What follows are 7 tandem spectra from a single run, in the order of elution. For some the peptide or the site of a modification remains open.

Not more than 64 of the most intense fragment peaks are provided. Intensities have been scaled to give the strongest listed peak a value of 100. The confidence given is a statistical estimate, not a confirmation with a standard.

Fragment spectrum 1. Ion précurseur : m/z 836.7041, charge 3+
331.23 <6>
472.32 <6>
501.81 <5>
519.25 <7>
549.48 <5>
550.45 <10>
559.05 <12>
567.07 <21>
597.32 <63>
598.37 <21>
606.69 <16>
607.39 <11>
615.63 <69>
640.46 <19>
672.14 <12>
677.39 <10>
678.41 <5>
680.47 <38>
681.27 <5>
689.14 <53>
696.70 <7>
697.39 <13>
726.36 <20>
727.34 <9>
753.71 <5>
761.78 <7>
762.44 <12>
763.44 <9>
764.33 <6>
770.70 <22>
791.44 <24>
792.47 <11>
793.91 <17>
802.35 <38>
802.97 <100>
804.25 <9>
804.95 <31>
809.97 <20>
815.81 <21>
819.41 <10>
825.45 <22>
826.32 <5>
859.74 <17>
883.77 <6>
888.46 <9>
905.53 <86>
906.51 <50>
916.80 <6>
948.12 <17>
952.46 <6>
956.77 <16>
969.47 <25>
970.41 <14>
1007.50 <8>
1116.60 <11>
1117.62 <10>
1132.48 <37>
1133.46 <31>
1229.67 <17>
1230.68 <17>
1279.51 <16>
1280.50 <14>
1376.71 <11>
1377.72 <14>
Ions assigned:
mz,ion
597.32,y4
726.36,y5 +E
969.47,y7 +QD
1132.48,y8 +Y
567.07,y8++
1279.51,y9 +M[+15.9949]
640.46,y9++
696.70,y10++ +L
753.71,y11++ +N
802.35,y12++ +P
859.74,y13++ +N
519.25,b3 +[+229.1629]-TTS
677.39,b5 +SA
791.44,b6 +N
905.53,b7 +N
501.81,b8++ +P
1116.60,b9 +N
559.05,b9++
1229.67,b10 +L
615.63,b10++
1376.71,b11 +M[+15.9949]
689.14,b11++
770.70,b12++ +Y
956.77,b15++ +QDE
888.46,b7-NH3
825.45,b13-H2O++
598.37,y4 13C
678.41,b5 13C
727.34,y5 13C
792.47,b6 13C
906.51,b7 13C
970.41,y7 13C
1133.46,y8 13C
1280.50,y9 13C
Putative peptide: [+229.1629]-TTSSANNPNLM[+15.9949]YQDEC[+47.9847]DRR
P(correct): 80%
Measured neutral mass: 2507.090 Da

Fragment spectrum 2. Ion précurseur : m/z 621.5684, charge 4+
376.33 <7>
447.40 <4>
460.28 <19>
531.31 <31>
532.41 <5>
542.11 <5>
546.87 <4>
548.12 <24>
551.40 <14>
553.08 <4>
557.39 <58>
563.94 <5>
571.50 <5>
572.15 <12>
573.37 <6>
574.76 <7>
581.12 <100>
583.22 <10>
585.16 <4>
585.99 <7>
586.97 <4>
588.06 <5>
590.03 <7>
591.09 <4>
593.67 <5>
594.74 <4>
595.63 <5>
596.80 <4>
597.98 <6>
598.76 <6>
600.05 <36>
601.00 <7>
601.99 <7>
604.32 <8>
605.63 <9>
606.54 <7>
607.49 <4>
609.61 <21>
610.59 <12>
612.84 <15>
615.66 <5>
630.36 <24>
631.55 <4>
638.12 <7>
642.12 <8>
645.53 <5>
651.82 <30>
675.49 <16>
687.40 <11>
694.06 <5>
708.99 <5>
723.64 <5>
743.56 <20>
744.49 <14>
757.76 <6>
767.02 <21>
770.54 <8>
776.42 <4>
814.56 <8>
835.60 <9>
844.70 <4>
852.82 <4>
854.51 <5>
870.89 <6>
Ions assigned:
mz,ion
460.28,y4
531.31,y5 +A
630.36,y6 +V
743.56,y7 +L
814.56,y8 +A
776.42,y14++
600.05,y17+++ +GTS
687.40,b4
767.02,b12++
835.60,b13++ +H
557.39,b13+++
651.82,b16+++ +ALV
675.49,b17+++ +A
770.54,b20+++ +GID
581.12,b14+++ or y16+++
532.41,y5 13C
631.55,y6 13C
Putative peptide: [+229.1629]-NIDDGTSD[-18.0106]RPYSHALVAGIDR
P(correct): 40%
Runners-up: [+229.1629]-NIDDGT[-18.0106]SDRPYSHALVAGIDR, probability 15%; [+229.1629]-NIDDGTSDRPYS[-18.0106]HALVAGIDR, probability 15%; [+229.1629]-NIDDGTS[-18.0106]DRPYSHALVAGIDR, probability 15%
These differ only in where the modification sits.
Measured neutral mass: 2482.244 Da

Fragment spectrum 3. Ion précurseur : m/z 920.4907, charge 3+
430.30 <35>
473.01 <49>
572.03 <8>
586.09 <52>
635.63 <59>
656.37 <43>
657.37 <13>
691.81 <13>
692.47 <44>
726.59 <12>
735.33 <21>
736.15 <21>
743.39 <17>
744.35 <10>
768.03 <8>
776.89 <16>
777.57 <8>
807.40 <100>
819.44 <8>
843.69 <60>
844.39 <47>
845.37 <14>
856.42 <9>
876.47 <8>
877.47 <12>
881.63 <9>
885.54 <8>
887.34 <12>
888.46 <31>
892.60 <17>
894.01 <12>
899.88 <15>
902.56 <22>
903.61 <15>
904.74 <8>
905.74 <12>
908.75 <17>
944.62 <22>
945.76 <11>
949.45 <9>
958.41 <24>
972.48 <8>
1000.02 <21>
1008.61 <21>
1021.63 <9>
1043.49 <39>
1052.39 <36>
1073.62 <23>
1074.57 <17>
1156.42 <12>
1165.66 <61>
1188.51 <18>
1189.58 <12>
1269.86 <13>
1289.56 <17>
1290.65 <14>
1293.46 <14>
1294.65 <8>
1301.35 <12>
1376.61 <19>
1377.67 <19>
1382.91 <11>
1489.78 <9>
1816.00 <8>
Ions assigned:
mz,ion
430.30,y4
656.37,y6 +PE
743.39,y7 +S
844.39,y8 +T
972.48,y9 +Q
1073.62,y10 +T
1188.51,y11 +D
1289.56,y12 +T
1376.61,y13 +S
1489.78,y14 +L
944.62,b4
473.01,b4++
586.09,b6++ +PE
1269.86,b7 +V
635.63,b7++
1382.91,b8 +L
843.69,b11++ +STD
894.01,b12++ +T
958.41,b13++ +Q
1008.61,b14++ +T
1052.39,b15++ +S
1000.02,b14-NH3++ or b14-H2O++
657.37,y6 13C
744.35,y7 13C
845.37,y8 13C
945.76,b4 13C
1074.57,y10 13C
1189.58,y11 13C
1290.65,y12 13C
1377.67,y13 13C
Putative peptide: [+229.1629]-EK[+229.1629]VEPEVLSTDTQTSPEPGTR isolated at M+1
P(correct): 99%
Mods: a TMT 6/10/11-plex tag on the N-terminus and a TMT 6/10/11-plex tag on K2
Source protein: Lysine-specific demethylase 5A (KDM5A, P29375)
Measured neutral mass: 2758.450 Da (M+1 peak)
Stretches of unproven order: E1-E4, P5-E6, P16-E17, P18-R21

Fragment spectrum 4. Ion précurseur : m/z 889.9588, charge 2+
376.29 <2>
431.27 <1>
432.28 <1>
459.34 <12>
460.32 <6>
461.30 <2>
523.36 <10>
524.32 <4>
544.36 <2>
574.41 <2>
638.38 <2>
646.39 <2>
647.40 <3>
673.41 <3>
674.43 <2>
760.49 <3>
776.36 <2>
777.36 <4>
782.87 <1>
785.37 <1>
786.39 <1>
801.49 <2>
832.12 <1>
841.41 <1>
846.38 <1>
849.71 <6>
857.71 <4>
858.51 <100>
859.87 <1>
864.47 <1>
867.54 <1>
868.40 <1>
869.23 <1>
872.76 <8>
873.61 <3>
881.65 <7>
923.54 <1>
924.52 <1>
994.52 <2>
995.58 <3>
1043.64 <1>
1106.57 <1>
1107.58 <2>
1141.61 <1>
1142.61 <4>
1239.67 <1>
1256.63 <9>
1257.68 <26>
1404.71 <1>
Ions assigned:
mz,ion
376.29,y1 +K[+229.1629]
523.36,y2 +M[+15.9949]
638.38,y3 +N[+0.9840]
673.41,b4
760.49,b5 +S
923.54,b6 +Y
994.52,b7 +A
1141.61,b8 +F
1256.63,b9 +N[+0.9840]
524.32,y2 13C
Putative peptide: [+229.1629]-NSLESYAFN[+0.9840]M[+15.9949]K[+229.1629]
P(correct): 90%
Mods: a TMT 6/10/11-plex tag on the N-terminus, deamidation on N9, oxidation on M10 and a TMT 6/10/11-plex tag on K11
Source protein: Heat shock cognate 71 kDa protein (HSPA8, P11142)
Measured neutral mass: 1777.903 Da
Stretches of unproven order: N1-E4

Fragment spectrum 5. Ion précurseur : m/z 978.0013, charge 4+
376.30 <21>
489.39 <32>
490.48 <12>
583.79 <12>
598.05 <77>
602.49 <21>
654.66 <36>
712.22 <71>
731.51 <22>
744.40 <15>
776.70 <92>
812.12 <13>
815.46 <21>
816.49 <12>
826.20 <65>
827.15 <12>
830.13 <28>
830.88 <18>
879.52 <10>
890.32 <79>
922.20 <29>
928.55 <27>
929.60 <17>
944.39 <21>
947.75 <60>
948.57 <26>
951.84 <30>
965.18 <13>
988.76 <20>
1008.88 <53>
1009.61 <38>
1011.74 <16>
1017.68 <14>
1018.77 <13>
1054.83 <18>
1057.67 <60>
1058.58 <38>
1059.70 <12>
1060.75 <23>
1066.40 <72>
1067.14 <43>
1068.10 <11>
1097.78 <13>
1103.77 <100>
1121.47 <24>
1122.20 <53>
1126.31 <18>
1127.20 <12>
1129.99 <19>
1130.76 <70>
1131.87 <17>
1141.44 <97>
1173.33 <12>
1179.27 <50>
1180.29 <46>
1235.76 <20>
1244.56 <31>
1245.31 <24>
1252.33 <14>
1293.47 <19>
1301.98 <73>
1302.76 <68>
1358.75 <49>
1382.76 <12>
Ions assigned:
mz,ion
376.30,y1 +K[+229.1629]
489.39,y2 +L
602.49,y3 +I
731.51,y4 +E
947.75,y6 +SE
1066.40,y16++
1244.56,y19++ +EVQ
830.13,y19+++
1301.98,y20++ +D
951.84,y22+++ +HI
744.40,b4
815.46,b5 +A
928.55,b6 +I
1057.67,b7 +E
598.05,b8++ +H
654.66,b9++ +I
712.22,b10++ +D
776.70,b11++ +E
826.20,b12++ +V
890.32,b13++ +Q
1011.74,b15++ +NE
922.20,b21+++
490.48,y2 13C
816.49,b5 13C
929.60,b6 13C
948.57,y6 13C
1058.58,b7 13C
Putative peptide: [+229.1629]-EQQEAIEHIDEVQNEIDRLN[+0.9840]EQASEEILK[+229.1629]
P(correct): 40%
Runners-up: [+229.1629]-EQQEAIEHIDEVQN[+0.9840]EIDRLNEQASEEILK[+229.1629], probability 20%; [+229.1629]-EQQEAIEHIDEVQNEIDRLNEQ[+0.9840]ASEEILK[+229.1629], probability 15%; [+229.1629]-EQQEAIEHIDEVQ[+0.9840]NEIDRLNEQASEEILK[+229.1629], probability 10%
These differ only in where the modification sits.
Measured neutral mass: 3907.976 Da

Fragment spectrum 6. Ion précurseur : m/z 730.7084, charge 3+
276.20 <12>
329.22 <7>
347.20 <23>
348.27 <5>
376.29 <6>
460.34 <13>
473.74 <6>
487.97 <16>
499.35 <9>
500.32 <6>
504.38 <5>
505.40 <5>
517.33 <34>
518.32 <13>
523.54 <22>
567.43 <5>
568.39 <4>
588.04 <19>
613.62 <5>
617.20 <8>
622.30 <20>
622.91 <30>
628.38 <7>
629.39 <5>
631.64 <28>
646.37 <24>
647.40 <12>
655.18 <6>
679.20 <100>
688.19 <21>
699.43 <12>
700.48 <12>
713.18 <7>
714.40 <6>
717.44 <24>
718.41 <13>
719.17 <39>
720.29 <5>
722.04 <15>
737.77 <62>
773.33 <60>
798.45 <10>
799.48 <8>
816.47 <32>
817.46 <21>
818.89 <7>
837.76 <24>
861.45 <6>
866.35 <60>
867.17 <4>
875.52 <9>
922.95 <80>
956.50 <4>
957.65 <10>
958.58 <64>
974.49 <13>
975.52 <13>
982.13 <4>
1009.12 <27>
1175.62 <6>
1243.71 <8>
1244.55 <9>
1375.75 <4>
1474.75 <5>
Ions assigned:
mz,ion
276.20,y2 +TR
347.20,y3 +A
460.34,y4 +L
517.33,y5 +G
646.37,y6 +E
717.44,y7 +A
816.47,y8 +V
861.45,b6
974.49,b7 +I
487.97,b7++
588.04,b9++ +AE
631.64,b10++ +S
688.19,b11++ +L
737.77,b12++ +V
773.33,b13++ +A
837.76,b14++ +E
866.35,b15++ +G
922.95,b16++ +L
329.22,y3-H2O
499.35,y5-H2O
628.38,y6-H2O
699.43,y7-H2O
700.48,y7-NH3
798.45,y8-H2O
956.50,b7-H2O
1244.55,b10-NH3
622.30,b10-H2O++
518.32,y5 13C
647.40,y6 13C
718.41,y7 13C
817.46,y8 13C
Putative peptide: [+229.1629]-DTN[+0.9840]GENIAESLVAEGLATR
P(correct): 60%
Runners-up: [+229.1629]-DTNGEN[+0.9840]IAESLVAEGLATR, probability 40%
These differ only in where the modification sits.
Source protein: Staphylococcal nuclease domain-containing protein 1 (SND1, Q7KZF4)
Measured neutral mass: 2189.103 Da

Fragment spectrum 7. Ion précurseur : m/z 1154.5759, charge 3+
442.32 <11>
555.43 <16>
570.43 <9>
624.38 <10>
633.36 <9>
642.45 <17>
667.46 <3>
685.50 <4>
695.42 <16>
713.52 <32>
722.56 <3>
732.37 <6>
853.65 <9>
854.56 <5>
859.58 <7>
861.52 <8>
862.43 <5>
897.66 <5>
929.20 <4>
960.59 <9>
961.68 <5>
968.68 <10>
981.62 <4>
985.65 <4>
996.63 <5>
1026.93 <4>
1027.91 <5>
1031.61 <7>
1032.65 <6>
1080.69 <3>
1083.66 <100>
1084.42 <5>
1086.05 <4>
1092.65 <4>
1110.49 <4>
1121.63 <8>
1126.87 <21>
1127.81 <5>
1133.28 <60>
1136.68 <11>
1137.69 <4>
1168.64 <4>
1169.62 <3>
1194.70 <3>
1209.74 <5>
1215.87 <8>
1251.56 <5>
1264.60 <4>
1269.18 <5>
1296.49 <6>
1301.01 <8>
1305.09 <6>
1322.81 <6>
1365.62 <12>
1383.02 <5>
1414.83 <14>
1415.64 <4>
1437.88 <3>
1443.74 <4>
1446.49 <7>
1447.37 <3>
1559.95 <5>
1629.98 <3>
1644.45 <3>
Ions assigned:
mz,ion
633.36,y6
732.37,y7 +V
861.52,y8 +E
960.59,y9 +V
1031.61,y10 +A
1168.64,y11 +H
722.56,y13++ +FQ
1629.98,y15 +AD
713.52,y20+++
1126.87,y21++ +L
1559.95,y29++
570.43,b3 +[+229.1629]-LNI
667.46,b4 +P
853.65,b6 +AD
981.62,b7 +Q
1080.69,b8 +V
1209.74,b9 +E
1322.81,b10 +L
1215.87,b20++
1365.62,b23++ +AVE
1414.83,b24++ +V
854.56,b6 13C
862.43,y8 13C
961.68,y9 13C
1169.62,y11 13C
Putative peptide: [+229.1629]-LNIPADQVELSMGM[+15.9949]SADFQHAVEVGSTNVR isolated at M+1
P(correct): 45%
Runners-up: [+229.1629]-LNIPADQVELSM[+15.9949]GMSADFQHAVEVGSTNVR isolated at M+1, probability 45%; [+229.1629]-LNIPADQVELSMGM[+15.9949]SADFQ[+0.9840]HAVEVGSTNVR, probability 5%
Source protein: Pyridoxal phosphate homeostasis protein (PLPBP, O94903)
Measured neutral mass: 3460.706 Da (M+1 peak)

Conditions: Source organism: Homo sapiens. Sample conditions: run type: fraction series; strain: Jurkat; material: cells; health: T-cell acute lymphoblastic leukemia cell line; time: 4 hours; tmt channels: vehicle (DMSO) x3, ALV1 1 µM, ALV2 1 µM; fraction: 8. The peptides come from proteins digested with trypsin. For these measurements the instrument was Orbitrap Fusion Lumos and fragmentation was done by CID. Fragment tolerance: 0.5 m/z.